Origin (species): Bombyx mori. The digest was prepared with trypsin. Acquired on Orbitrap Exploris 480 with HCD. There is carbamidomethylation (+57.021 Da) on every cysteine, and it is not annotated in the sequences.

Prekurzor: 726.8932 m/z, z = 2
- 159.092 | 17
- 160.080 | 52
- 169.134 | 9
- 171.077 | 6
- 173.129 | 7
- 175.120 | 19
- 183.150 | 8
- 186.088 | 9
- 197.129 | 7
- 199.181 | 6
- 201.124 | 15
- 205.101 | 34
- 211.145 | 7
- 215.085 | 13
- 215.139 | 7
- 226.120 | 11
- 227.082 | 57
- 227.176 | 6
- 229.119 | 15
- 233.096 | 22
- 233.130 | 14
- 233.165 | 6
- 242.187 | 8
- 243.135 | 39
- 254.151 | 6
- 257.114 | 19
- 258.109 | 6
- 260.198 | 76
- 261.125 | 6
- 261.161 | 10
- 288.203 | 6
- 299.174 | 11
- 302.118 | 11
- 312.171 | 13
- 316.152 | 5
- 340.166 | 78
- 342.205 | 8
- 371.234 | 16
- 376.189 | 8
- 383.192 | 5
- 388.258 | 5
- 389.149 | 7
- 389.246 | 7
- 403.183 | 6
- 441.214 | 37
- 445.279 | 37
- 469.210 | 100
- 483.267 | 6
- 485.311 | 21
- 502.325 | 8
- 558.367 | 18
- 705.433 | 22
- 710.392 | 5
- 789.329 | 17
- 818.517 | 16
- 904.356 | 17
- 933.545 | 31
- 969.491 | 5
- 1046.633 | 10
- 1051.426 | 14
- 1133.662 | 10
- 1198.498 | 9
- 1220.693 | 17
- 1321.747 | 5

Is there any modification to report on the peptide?
No modification to report.

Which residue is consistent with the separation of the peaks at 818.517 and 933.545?
That is a gap of 115.028, so it matches aspartate (D) (residue mass 115.027).

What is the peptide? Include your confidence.
MTSSLDLFIGQIK
Assignment confidence: 0.99

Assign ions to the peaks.
y2 260.20, y3 388.26, y4 445.28, y5 558.37, y6 705.43, y7 818.52, y8 933.55, y9 1046.63, y10 1133.66, y11 1220.69, y12 1321.75, b2 233.10, y2-H2O 242.19, y3-NH3 371.23, b2-H2O 215.09, b3-H2O 302.12, b4-H2O 389.15, a2 205.10, int. IGQ 299.17, int. SLD 316.15, int. LDL 342.21, int. DLF 376.19, int. SSLD 403.18

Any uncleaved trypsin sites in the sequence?
No site was missed.

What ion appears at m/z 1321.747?
That peak, m/z 1321.747, is y12: the last 12 residues (TSSLDLFIGQIK), charge 1+.

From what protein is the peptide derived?
Cytochrome b5-related protein (101740224, A0A8R2AGF3), residues 427 to 439.